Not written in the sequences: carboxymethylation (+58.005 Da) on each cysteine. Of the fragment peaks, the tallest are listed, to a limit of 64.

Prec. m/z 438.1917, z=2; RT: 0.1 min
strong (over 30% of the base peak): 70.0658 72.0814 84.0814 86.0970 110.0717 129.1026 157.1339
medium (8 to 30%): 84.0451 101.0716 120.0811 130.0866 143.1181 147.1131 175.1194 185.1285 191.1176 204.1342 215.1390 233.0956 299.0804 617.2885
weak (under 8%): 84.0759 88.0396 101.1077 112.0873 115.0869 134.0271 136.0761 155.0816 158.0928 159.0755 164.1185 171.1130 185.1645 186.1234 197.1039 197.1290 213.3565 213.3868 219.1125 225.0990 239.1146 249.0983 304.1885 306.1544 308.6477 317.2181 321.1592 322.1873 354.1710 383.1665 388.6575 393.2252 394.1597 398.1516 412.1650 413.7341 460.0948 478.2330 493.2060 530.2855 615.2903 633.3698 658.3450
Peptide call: VCHCLGK
Confidence: 0.99
Molecular formula: C35H58N10O12S2
Calculated monoisotopic mass: 874.3677 Da
Share of listed intensity explained: 53%
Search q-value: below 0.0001
Measured neutral mass: 874.369 Da
Peak labels: 72.0814: Imm-V, 84.0814: Imm-K-NH3, 86.0970: Imm-L/I, 101.1077: Imm-K, 110.0717: Imm-H, 129.1026: y1-H2O+, 130.0866: y1-NH3+, 147.1131: y1+, 186.1234: y2-H2O+, 204.1342: y2+, 233.0956: a2+, 317.2181: y3+, 388.6575: y6++, 398.1516: b3+, 412.1650: HCL internal, 460.0948: CHC internal, 478.2330: y4+, 615.2903: y5+

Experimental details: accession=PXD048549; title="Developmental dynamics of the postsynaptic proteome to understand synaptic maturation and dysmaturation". Organisms in this study: Callithrix jacchus and Mus musculus. The sample: health: normal; time: adult; extract: postsynaptic density fraction. Protease for the digest: trypsin. Instrument and fragmentation method: Q Exactive HF-X, HCD.